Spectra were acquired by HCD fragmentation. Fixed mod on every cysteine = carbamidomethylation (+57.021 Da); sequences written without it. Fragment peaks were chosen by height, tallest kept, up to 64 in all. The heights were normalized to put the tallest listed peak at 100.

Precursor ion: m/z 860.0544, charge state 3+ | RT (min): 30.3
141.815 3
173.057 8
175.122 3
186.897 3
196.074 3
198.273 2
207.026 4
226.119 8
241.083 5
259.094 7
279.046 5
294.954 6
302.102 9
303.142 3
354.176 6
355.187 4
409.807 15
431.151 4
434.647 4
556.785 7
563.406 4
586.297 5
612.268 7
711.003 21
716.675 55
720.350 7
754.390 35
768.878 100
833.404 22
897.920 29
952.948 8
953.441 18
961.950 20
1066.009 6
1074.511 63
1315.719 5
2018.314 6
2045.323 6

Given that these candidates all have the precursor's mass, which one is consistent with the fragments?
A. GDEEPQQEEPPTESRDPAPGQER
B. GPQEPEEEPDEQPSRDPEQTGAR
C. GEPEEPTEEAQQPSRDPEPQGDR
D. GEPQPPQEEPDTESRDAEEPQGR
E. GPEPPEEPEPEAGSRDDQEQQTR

Option A.

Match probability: 0.99
Matched peaks:
- y14++, 768.878
- y19++, 1074.511
- y7+, 754.390
- y16++, 897.920
- y15++, 833.404
- y17++, 961.950
- y17-NH3++, 953.441
- b3+, 302.102
- internal-PQ, 226.119
- b2+, 173.057
- y17-H2O++, 952.948
- y10++, 556.785
- y13++, 720.350
- internal-EE, 259.094
- internal-PQQEE, 612.268
- y19-NH3++, 1066.009
- y5+, 586.297
- internal-EE-H2O, 241.083
- b4+, 431.151
- y1+, 175.122